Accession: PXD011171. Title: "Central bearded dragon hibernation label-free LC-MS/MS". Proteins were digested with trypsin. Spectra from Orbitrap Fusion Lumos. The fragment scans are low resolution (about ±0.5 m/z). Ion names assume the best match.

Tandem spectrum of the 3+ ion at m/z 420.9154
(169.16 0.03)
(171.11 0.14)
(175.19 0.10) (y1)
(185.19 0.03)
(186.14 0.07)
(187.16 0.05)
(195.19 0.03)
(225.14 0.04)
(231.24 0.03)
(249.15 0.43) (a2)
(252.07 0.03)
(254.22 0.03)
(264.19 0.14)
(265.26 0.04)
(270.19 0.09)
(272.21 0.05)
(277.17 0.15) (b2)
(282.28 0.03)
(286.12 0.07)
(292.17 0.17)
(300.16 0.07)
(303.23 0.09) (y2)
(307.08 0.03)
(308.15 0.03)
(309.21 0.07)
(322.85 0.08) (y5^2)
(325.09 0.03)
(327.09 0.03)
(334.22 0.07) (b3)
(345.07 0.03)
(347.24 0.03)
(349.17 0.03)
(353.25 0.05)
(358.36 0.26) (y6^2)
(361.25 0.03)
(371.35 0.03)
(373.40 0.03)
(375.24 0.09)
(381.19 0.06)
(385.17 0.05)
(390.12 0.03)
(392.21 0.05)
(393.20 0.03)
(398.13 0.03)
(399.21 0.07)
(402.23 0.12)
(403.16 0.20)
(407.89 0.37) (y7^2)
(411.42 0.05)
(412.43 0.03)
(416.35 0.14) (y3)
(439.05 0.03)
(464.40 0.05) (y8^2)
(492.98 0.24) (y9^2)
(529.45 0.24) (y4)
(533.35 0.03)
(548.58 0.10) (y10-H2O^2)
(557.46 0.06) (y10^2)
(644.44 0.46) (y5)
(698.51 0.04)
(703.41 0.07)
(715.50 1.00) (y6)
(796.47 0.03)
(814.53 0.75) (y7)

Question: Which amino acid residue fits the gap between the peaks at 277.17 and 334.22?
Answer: The match is glycine (G): gap 57.05, residue mass 57.02.

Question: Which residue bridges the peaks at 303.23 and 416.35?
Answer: A gap of 113.12 fits leucine or isoleucine (L/I), residue mass 113.08.

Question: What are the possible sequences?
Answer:
1. FEGIVADLIKR (near certain, 99%)

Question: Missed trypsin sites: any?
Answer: n = 1; after K10.

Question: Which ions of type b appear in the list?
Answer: b2 and b3.

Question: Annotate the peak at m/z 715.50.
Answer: Peak m/z 715.50 -> y6: the last 6 residues (ADLIKR), charge 1+.

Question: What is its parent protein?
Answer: Stress-70 protein, mitochondrial (HSPA9, A0A6J0TP95), residues 345 to 355.